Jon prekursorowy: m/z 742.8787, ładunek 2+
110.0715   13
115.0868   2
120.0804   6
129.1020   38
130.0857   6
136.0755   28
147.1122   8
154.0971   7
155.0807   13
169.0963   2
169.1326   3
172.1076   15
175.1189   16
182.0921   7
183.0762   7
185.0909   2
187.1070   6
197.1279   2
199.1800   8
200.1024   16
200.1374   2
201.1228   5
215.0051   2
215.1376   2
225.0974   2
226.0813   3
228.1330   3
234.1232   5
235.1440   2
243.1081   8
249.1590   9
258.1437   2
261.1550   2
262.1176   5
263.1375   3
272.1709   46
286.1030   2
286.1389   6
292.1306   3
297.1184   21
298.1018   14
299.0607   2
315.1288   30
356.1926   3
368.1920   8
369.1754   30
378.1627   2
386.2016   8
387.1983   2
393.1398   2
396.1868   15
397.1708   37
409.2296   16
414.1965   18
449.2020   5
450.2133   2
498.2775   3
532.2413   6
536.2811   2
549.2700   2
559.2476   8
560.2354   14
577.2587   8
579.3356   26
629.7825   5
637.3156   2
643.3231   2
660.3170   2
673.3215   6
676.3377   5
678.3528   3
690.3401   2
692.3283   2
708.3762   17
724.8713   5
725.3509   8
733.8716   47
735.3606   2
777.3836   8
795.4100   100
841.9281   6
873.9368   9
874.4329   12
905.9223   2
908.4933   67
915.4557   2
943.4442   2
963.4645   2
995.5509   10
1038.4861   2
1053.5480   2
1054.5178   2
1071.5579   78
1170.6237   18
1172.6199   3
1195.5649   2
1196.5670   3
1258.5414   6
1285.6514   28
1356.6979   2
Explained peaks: imm(H) 110.0715, imm(Y) 136.0755, a2 172.1076, y1 175.1189, b2-H2O 182.0921, b2-NH3 183.0762, b2 200.1024, IS internal 201.1228, VY-CO internal 235.1440, VY internal 263.1375, y2 272.1709, ADV internal 286.1389, b3-H2O 297.1184, b3-NH3 298.1018, b3 315.1288, DVY internal 378.1627, a4 386.2016, b4-H2O 396.1868, b4-NH3 397.1708, y3 409.2296, b4 414.1965, ADVY internal 449.2020, y9 2+ 536.2811, b5-H2O 559.2476, b5-NH3 560.2354, b5 577.2587, y5 579.3356, y11 2+ 643.3231, b6-NH3 673.3215, b6 690.3401, y6 708.3762, prec-H2O 2+ 733.8716, b7 777.3836, y7 795.4100, y8 908.4933, y9-H2O 1053.5480, y9-NH3 1054.5178, y9 1071.5579, y10 1170.6237, b11-H2O 1195.5649, b11-NH3 1196.5670, y11 1285.6514, y12 1356.6979
Top hit: QADVYISEGLHPR
Match probability: 99%
Modified residues: none | Formula: C65H101N19O21 | Monoisotopic mass: 1483.7419 Da | Error: +0.6 ppm | Intensity explained: 72% | Bonds covered: 11 of 12 | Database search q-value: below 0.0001 | Protein: T-complex protein 1 subunit zeta (100116924, A0A7M7G7V0) | Observed mass: 1483.743 Da | Stretches of unproven order: G9-L10

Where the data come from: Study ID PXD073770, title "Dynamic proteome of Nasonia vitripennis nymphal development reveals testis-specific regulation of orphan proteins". Sample origin: Nasonia vitripennis. Protease: trypsin. Measurements were performed with Q Exactive HF as the instrument.